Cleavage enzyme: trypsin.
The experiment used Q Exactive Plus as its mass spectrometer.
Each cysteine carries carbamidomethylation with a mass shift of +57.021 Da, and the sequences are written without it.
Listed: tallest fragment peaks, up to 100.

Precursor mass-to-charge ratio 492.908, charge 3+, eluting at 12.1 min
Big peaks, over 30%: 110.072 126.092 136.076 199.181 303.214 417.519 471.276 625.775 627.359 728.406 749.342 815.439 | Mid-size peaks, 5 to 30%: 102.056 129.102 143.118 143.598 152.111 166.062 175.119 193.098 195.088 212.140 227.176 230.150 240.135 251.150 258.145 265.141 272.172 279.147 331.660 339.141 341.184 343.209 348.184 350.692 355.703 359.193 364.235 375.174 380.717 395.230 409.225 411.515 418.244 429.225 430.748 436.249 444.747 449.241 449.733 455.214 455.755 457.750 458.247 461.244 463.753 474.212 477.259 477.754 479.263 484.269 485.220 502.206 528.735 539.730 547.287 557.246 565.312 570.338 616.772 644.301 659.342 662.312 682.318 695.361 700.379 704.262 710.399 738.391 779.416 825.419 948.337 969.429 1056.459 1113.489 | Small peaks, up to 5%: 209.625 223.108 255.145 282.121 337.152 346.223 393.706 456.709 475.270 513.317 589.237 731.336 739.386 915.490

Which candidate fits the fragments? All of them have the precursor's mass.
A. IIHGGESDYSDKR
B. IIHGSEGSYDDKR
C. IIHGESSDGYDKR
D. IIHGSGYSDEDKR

IIHGSGYSDEDKR, option D. Matches among the b and y ions: 13 for A, 15 for B, 13 for C and 22 for D.

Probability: 99%
Peak labels: 175.119 y1 | 303.214 y2 | 152.111 y2++ | 418.244 y3 | 209.625 y3++ | 547.287 y4 | 662.312 y5 | 331.660 y5++ | 749.342 y6 | 375.174 y6++ | 456.709 y7++ | 969.429 y8 | 485.220 y8++ | 1056.459 y9 | 528.735 y9++ | 1113.489 y10 | 557.246 y10++ | 625.775 y11++ | 417.519 y11+++ | 682.318 y12++ | 455.214 y12+++ | 227.176 b2 | 364.235 b3 | 565.312 b6 | 143.598 y2-NH3++ | 265.141 y4-H2O++ | 644.301 y5-H2O | 731.336 y6-H2O | 616.772 y11-H2O++ | 346.223 b3-H2O | 199.181 a2 | 282.121 HGS internal | 339.141 HGSG internal | 102.056 immonium E | 110.072 immonium H | 136.076 immonium Y